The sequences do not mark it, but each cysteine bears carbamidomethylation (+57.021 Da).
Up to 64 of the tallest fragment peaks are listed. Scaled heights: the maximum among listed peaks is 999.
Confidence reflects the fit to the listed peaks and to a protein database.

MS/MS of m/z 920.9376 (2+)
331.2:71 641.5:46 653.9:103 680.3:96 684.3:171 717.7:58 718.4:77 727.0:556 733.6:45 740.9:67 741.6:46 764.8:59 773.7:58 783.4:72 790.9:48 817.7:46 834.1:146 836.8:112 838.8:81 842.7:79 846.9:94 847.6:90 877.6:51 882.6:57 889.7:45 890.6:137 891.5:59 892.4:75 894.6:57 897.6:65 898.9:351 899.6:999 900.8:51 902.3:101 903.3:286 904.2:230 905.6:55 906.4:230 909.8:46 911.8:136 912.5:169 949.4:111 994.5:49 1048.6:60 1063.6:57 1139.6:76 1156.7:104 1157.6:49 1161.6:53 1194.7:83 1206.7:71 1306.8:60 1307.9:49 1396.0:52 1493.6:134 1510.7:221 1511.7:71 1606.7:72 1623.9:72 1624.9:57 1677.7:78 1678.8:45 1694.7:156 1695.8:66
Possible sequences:
  (+43.01)-MVDQYLRNMNSDLAK | 0.90
PTMs: carbamylation on the N-terminus
Matched intensity: 34%
Bond coverage: 9 of 14
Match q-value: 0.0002
Neutral mass: 1839.861 Da
Order taken from the database: V2-D3, Q4-Y5, N10-D12, L13-A14
Identified fragments: 331.2: y_3+ | 892.4: y_8+ | 1048.6: y_9+ | 1161.6: y_10+ | 727.0: y_12++ | 834.1: y_14++ | 680.3: b_5+ | 949.4: b_7+ | 1063.6: b_8+ | 1194.7: b_9+ | 1510.7: b_12+ | 1694.7: b_14+ | 1306.8: y_11-H2O+ | 653.9: y_11-H2O++ | 1493.6: b_12-NH3+ | 1606.7: b_13-NH3+ | 1677.7: b_14-NH3+ | 911.8: parent-H2O++ | 1307.9: y_11-H2O+ 13C | 1511.7: b_12+ 13C | 1678.8: b_14-NH3+ 13C | 1695.8: b_14+ 13C

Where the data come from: The sample was obtained from Bacillus subtilis subsp. subtilis str. 168. Recorded for this sample: strain: 168 trp+; material: cells; extract: Lys-C digest; method: LTQ Orbitrap Elite, CID. Fragmentation by CID. Fragments were measured at unit resolution, so match them within 0.5 m/z.